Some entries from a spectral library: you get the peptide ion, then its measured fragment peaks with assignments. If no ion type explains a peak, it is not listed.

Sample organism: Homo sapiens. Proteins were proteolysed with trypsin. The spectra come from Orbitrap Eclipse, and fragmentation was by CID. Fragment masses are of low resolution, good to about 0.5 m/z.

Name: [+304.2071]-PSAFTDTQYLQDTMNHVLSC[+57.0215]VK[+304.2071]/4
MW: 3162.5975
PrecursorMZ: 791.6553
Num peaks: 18
399.36 201 y4(2+)
451.30 999 y1
452.29 169 y1 M+1
550.38 347 y2
551.35 94 y2 M+1
658.51 472 b9(2+)
696.57 97 y9(2+)
710.48 149 y3
804.52 87 y11(2+)
868.36 140 y12(2+)
905.43 400 b6-H2O
923.57 122 b6
924.87 128 y13(2+)
1006.78 119 y14(2+)
1078.26 179 b16(2+)
1127.76 571 b17(2+)
1184.30 918 b18(2+)
1227.82 191 b19(2+)
Estimated confidence: secure, 99%